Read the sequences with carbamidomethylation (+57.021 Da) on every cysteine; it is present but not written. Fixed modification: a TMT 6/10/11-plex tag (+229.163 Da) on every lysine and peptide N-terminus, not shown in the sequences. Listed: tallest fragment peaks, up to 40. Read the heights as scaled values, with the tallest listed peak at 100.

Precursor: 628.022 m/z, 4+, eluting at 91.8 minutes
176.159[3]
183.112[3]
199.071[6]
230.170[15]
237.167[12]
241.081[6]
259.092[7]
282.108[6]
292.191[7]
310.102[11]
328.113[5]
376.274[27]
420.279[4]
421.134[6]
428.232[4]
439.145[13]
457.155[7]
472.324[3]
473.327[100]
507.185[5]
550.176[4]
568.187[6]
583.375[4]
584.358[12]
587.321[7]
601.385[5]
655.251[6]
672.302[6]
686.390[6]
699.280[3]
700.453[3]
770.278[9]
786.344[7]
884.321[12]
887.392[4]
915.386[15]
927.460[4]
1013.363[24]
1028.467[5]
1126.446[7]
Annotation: 376.274 is y1 +K; 473.327 is y2 +P; 237.167 is y2^2; 601.385 is y3 +Q; 700.453 is y4 +V; 655.251 is b3 +S[Phospho]EE; 770.278 is b4 +D; 884.321 is b5 +N; 1013.363 is b6 +E; 1126.446 is b7 +I; 583.375 is y3-H2O; 584.358 is y3-NH3; 428.232 is b2-H3PO4; 672.302 is b4-H3PO4; 786.344 is b5-H3PO4; 915.386 is b6-H3PO4; 1028.467 is b7-H3PO4; 241.081 is int. EE-H2O; 259.092 is int. EE; 230.170 is cleaved tag
Peptide call: S[Phospho]EEDNEIES[Phospho]EEEVQPK (0.99)
Modified residues: phosphorylation on S1 and phosphorylation on S9 | Formula: C92[13C]8H161N21[15N]2O47P2 | Theoretical neutral mass: 2508.0600 Da | Explained intensity: 72% | Organism: Homo sapiens | Measured neutral mass: 2508.059 Da

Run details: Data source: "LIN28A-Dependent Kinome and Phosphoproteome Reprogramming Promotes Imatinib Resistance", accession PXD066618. The sample analysed here came from Homo sapiens. The study compares the proteome and phosphoproteome of the K562 chronic myeloid leukemia cell line with an imatinib-resistant derivative (ImR), cultured with or without imatinib, to find mediators of tyrosine kinase inhibitor resistance. Further TMT plexes compare ImR cells with LIN28A shRNA knockdown against scrambled control, and K562 cells overexpressing LIN28A against empty vector. Each run is a high-pH fraction of one multiplexed TMT-11plex pool, so conditions are mixed within each run. Experimental condition: material: cells; medium: IMDM with GlutaMAX and 10% fetal bovine serum; extract: pSer/pThr phosphopeptides (Ti4+-IMAC). Proteolysis: trypsin. Measured on Q Exactive Plus (HCD).